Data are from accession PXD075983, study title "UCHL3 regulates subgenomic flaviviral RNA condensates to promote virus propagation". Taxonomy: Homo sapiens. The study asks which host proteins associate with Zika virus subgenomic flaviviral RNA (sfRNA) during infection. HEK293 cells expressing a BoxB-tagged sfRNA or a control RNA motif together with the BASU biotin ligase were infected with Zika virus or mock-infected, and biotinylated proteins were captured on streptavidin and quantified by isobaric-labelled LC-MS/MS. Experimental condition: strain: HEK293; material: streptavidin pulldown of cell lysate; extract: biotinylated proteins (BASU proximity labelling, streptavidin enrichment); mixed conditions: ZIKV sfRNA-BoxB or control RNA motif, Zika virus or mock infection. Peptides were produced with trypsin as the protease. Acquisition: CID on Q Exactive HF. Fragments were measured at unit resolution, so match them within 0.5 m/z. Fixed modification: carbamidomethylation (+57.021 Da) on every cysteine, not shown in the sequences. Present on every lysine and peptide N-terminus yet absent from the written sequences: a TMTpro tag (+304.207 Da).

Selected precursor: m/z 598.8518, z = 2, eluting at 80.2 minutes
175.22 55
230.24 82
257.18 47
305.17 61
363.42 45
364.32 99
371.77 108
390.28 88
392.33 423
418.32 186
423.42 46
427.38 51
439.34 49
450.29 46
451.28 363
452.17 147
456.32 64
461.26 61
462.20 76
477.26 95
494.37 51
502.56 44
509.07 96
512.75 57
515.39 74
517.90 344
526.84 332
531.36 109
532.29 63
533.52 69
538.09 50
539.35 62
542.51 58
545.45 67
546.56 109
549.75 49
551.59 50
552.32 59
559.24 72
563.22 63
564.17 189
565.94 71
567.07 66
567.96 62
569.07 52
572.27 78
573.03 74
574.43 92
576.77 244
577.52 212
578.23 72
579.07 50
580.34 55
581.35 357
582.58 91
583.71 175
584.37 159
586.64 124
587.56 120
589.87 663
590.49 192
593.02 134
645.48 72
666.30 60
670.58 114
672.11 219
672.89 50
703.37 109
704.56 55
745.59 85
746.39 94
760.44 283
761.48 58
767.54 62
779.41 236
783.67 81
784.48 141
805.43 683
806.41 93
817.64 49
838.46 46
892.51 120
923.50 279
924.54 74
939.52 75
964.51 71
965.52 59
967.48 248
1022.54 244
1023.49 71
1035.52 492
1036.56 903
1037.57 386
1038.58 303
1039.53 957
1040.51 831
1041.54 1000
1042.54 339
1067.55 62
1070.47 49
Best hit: SPLTGYVR (90%)
Monoisotopic mass: 1195.6886 Da
Precursor error: +0.4 ppm
Matched intensity: 23%
Bond coverage: 5 of 7
From protein: High mobility group protein 20A (HMG20A, Q9NP66)
Position in protein: 105-112
Residues whose order the peaks leave open: P2-T4
Ions assigned:
| m/z | ion |
|---|---|
| 175.22 | y1 |
| 257.18 | y2-17 |
| 364.32 | a1 |
| 392.33 | b1 |
| 461.26 | a2 |
| 477.26 | y4-17 |
| 494.37 | y4 |
| 574.43 | a3 |
| 578.23 | y5-17 |
| 584.37 | b3-18 |
| 589.87 | p-18^2+ |
| 703.37 | b4 |
| 704.56 | b4 M+1 |
| 760.44 | b5 |
| 761.48 | b5 M+1 |
| 805.43 | y7 |
| 806.41 | y7 M+1 |
| 923.50 | b6 |
| 924.54 | b6 M+1 |
| 1022.54 | b7 |
| 1023.49 | b7 M+1 |